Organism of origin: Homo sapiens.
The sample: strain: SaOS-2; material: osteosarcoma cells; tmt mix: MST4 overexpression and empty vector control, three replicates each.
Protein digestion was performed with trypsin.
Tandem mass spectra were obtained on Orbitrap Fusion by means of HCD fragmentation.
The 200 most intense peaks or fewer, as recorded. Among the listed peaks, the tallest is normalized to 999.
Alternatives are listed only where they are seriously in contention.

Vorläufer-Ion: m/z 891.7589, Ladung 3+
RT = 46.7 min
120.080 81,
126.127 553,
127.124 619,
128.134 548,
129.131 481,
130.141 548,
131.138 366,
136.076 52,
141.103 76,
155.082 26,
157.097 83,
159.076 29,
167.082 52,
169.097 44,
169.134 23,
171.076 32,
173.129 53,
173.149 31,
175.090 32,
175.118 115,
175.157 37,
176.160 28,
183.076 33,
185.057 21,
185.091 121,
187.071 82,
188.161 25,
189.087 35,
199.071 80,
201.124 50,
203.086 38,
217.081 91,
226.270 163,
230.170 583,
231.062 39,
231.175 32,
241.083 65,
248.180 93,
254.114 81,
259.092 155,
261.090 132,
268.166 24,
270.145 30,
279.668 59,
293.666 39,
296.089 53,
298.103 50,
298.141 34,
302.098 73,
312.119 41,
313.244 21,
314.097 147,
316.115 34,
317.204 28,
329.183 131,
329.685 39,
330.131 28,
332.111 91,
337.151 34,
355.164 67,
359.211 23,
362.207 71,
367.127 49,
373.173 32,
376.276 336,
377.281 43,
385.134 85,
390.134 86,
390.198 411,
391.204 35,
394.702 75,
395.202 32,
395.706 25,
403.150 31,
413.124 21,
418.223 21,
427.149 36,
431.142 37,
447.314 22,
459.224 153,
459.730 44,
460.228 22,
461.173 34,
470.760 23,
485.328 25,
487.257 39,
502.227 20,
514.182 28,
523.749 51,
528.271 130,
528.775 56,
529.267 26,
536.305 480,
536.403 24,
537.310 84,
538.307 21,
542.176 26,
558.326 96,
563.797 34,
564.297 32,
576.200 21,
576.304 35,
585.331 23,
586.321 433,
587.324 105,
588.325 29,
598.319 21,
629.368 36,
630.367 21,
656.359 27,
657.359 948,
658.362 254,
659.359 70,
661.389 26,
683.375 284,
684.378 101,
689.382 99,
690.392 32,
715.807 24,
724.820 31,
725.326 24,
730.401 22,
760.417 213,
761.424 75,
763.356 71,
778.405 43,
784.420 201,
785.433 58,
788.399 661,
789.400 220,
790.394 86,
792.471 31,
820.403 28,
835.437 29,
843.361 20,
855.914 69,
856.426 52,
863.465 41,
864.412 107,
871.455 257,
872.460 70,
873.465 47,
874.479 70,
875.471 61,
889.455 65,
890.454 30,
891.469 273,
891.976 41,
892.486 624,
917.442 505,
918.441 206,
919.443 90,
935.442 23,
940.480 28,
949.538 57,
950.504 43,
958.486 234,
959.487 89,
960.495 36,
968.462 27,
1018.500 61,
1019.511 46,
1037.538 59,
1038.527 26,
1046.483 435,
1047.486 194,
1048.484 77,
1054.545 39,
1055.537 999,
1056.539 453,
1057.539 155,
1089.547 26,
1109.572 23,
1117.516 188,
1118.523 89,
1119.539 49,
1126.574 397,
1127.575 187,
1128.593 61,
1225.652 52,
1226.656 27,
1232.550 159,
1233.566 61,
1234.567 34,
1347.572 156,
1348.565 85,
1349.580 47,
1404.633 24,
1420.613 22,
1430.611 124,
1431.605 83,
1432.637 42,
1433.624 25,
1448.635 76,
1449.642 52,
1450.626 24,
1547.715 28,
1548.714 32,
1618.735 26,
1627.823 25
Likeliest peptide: (tmt)-C(cam)PVAMEEADDTVAPSSTFC(cam)K(tmt) - 99%
Formula: C107[13C]8H183N25[15N]2O39S3; Calculated mass: 2672.2538 Da; Error: +0.4 ppm; Explained intensity: 75%; Protein match: Beta-arrestin-1 (ARRB1, P49407); Location: 251-270; Precursor neutral mass: 2672.255 Da; Order not fixed by the main ion series: none
Peak assignments: 120.080 F immonium, 126.127 reporter ion, 127.124 reporter ion, 128.134 reporter ion, 129.131 reporter ion, 130.141 reporter ion, 131.138 reporter ion, 141.103 internal AP-CO, 157.097 internal PS-CO, 159.076 internal AD-CO, 167.082 internal PS-H2O, 169.097 internal AP, 171.076 internal ST-H2O, 173.129 internal TV-CO, 175.090 internal AM-CO, 185.091 internal PS, 187.071 internal AD, 189.087 internal ST, 199.071 internal DT-H2O, 201.124 internal TV, 203.086 internal AM, 217.081 internal DT, 230.170 tag ion, 231.062 internal DD, 231.175 tag ion M+1, 241.083 internal EE-H2O, 259.092 internal EE, 261.090 internal ME, 268.166 internal PVA, 298.103 internal EAD-H2O, 302.098 internal ADD, 312.119 internal EEA-H2O, 314.097 internal DDT-H2O, 316.115 internal EAD, 330.131 internal EEA, 332.111 internal DDT, 362.207 a1, 373.173 internal PSST, 376.276 y1, 377.281 y1 M+1, 390.134 internal MEE, 390.198 b1, 391.204 b1 M+1, 431.142 internal EADD, 461.173 internal AMEE, 487.257 b2, 528.271 y7 2+, 528.775 y7 2+ M+1, 536.305 y2, 537.310 y2 M+1, 558.326 a3, 563.797 y8 2+, 564.297 y8 2+ M+1, 586.321 b3, 587.324 b3 M+1, 588.325 b3 M+2, 629.368 a4, 630.367 a4 M+1, 657.359 b4, 658.362 b4 M+1, 683.375 y3, 684.378 y3 M+1, 784.420 y4, 788.399 b5, 789.400 b5 M+1, 871.455 y5, 872.460 y5 M+1, 873.465 y5 M+2, 917.442 b6, 918.441 b6 M+1, 919.443 b6 M+2, 940.480 y6-H2O, 958.486 y6, 959.487 y6 M+1, 960.495 y6 M+2, 1037.538 y7-H2O, 1046.483 b7, 1047.486 b7 M+1, 1048.484 b7 M+2, 1055.537 y7, 1056.539 y7 M+1, 1057.539 y7 M+2, 1117.516 b8, 1118.523 b8 M+1, 1126.574 y8, 1127.575 y8 M+1, 1225.652 y9, 1226.656 y9 M+1, 1232.550 b9, 1347.572 b10, 1348.565 b10 M+1, 1349.580 b10 M+2, 1430.611 b11-H2O, 1431.605 b11-H2O M+1, 1448.635 b11, 1449.642 b11 M+1, 1618.735 b13